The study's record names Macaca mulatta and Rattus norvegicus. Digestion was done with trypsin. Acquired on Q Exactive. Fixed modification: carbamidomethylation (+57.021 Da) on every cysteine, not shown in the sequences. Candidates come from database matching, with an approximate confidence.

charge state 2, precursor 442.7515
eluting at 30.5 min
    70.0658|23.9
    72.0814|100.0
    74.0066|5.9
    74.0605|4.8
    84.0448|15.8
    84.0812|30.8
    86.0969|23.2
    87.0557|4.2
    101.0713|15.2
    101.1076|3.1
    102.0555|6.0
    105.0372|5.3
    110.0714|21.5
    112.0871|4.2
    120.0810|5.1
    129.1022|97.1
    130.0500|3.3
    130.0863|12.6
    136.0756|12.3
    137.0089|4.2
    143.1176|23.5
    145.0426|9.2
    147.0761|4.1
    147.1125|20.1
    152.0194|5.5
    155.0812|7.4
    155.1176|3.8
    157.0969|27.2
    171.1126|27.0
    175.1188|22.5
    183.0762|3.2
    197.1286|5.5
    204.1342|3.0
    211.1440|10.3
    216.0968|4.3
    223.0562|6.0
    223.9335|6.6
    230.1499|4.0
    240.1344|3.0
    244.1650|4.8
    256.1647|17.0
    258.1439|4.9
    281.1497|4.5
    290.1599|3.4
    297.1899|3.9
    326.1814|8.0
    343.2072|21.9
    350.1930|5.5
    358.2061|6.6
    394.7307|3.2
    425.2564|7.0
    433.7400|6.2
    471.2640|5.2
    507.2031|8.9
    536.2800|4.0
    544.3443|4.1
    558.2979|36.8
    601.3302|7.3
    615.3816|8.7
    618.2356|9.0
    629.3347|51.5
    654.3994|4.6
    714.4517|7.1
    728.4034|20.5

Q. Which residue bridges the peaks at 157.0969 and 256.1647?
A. Peak-to-peak difference 99.0678; matches valine (V), residue mass 99.0684.

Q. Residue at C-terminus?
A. That is arginine (R).

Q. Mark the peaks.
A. 175.1188 (y1), 343.2072 (y3), 471.2640 (y4), 558.2979 (y5), 629.3347 (y6), 728.4034 (y7), 157.0969 (b2), 256.1647 (b3), 326.1814 (y3-NH3), 129.1022 (a2), 433.7400 (parent-H2O^2+), 143.1176 (internal-VA-CO), 171.1126 (internal-VA), 216.0968 (internal-SQ), 240.1344 (internal-VAS-H2O), 258.1439 (internal-VAS), 70.0658 (imm. P), 72.0814 (imm. V), 84.0448 (imm. Q-NH3), 101.0713 (imm. Q), 112.0871 (imm. R-NH3)

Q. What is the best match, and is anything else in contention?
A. GVVASQPAR (firm, 99%)

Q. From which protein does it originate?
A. Synaptosomal-associated protein 25 (SNAP25, P60877, Macaca mulatta), residues 111 to 119; number of other genes with the same peptide: 1.

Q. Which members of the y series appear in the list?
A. y1, y3, y4, y5, y6 and y7.

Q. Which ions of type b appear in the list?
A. b2 and b3.